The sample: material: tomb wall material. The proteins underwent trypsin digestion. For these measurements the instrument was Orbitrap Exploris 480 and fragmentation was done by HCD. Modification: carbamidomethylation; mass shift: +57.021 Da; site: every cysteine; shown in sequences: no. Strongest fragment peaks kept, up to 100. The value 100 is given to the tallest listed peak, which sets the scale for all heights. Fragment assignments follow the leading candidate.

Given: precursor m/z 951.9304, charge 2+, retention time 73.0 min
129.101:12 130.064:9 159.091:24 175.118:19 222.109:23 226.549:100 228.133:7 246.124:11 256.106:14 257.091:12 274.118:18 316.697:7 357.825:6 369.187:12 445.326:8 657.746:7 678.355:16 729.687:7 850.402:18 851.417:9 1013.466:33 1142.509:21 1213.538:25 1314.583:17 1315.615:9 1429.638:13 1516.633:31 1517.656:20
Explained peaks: {"159.09": "W immonium", "175.12": "y1", "246.12": "a2", "256.11": "b2-H2O", "274.12": "b2", "369.19": "b3-H2O", "678.36": "y6", "850.40": "y8", "1013.47": "y9", "1142.51": "y10", "1213.54": "y11", "1314.58": "y12"}
Best candidate: WSISDTAEYGDYVSGPR
Match probability: 0.99
Modified residues: none
Formula: C84H119N21O30
Error: +1.6 ppm
Explained intensity: 45%
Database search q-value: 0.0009
Neutral mass: 1901.846 Da
Stretches of unproven order: W1-S2, I3-D5, G10-D11, Y12-P16